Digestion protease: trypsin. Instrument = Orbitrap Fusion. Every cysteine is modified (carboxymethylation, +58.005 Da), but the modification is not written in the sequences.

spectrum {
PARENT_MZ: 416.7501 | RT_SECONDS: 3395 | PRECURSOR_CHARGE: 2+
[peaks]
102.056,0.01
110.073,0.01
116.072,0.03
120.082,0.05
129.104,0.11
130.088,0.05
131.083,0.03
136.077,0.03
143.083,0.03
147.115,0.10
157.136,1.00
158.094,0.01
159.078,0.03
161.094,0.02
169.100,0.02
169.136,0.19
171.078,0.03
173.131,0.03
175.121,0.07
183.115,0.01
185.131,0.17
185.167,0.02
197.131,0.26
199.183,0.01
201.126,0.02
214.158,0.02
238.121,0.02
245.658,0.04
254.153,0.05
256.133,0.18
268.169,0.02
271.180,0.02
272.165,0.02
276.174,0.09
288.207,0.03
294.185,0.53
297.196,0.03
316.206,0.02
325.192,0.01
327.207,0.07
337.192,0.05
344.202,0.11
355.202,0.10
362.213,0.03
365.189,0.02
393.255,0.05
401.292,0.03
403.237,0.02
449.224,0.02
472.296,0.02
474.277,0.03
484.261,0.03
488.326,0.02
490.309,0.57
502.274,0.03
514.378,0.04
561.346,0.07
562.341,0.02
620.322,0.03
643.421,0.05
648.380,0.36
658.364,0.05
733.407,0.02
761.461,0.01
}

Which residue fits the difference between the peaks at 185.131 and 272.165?
Subtraction gives 87.034, which matches the residue mass of serine (S) (87.032).

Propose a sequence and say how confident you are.
ALSAPVFK, firm, 99%

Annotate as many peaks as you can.
147.115,y1 +K
294.185,y2 +F
393.255,y3 +V
490.309,y4 +P
245.658,y4++
561.346,y5 +A
648.380,y6 +S
761.461,y7 +L
185.131,b2 +AL
272.165,b3 +S
129.104,y1-H2O
130.088,y1-NH3
276.174,y2-H2O
472.296,y4-H2O
254.153,b3-H2O
325.192,b4-H2O
157.136,a2
131.083,int SA-CO
159.078,int SA
169.100,int AP
169.136,int PV-CO
173.131,int LS-CO
183.115,int LS-H2O
197.131,int PV
201.126,int LS
238.121,int SAP-H2O
256.133,int SAP
268.169,int APV
344.202,int PVF
355.202,int SAPV
120.082,imm(F)

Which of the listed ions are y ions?
y1, y2, y3, y4, y5, y6 and y7.

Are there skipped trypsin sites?
Missed sites: 0.

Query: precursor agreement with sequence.
The m/z should be 416.7500 in theory, so the error is +0.2 ppm.

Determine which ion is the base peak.
m/z 157.136 is assigned as a2, that is, the first 2 residues (AL), charge 1+, minus CO.